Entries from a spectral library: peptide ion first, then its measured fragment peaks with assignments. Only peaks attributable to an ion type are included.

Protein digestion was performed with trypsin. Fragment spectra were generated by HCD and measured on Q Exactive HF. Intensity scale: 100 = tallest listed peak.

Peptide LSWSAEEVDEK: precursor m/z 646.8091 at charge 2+
(102.06,26)(immonium E) (129.10,57)(y1-18) (147.11,37)(y1) (159.09,100)(immonium W) (173.13,24)(a2) (201.12,31)(b2)
(258.14,9)(y2-18) (276.16,26)(y2) (391.18,10)(y3) (619.29,9)(y5) (819.38,11)(y7) (906.40,36)(y8)
Posterior probability: 99%